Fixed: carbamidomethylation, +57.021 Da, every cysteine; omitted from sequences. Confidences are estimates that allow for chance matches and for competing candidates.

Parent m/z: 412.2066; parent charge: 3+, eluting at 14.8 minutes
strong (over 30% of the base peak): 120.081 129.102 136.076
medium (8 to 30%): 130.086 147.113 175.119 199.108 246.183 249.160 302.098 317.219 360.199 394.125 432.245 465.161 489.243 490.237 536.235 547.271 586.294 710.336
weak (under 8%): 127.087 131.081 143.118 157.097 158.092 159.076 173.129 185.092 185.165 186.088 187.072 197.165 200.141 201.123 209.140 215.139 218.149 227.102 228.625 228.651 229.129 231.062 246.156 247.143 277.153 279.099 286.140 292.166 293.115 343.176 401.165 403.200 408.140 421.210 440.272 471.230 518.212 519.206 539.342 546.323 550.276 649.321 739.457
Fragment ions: immonium Y at 136.076 | y1-NH3 at 158.092 | y1 at 175.119 | y2-NH3 at 229.129 | y2 at 246.156 | b2 at 292.166 | y3-NH3 at 343.176 | y3 at 360.199 | b3-H2O at 403.200 | int. YED at 408.140 | b3 at 421.210 | y4-H2O at 471.230 | y4 at 489.243 | b4-NH3 at 519.206 | b4 at 536.235 | y5 at 586.294 | b5 at 649.321
Peptide call: KYEDLPENAR
Estimated probability: 99%
Molecular formula: C53H83N15O19 | Explained intensity: 40% | Neutral mass: 1233.598 Da

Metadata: Proteins were cut into peptides with trypsin. Note that the data were acquired on Q Exactive HF with HCD fragmentation.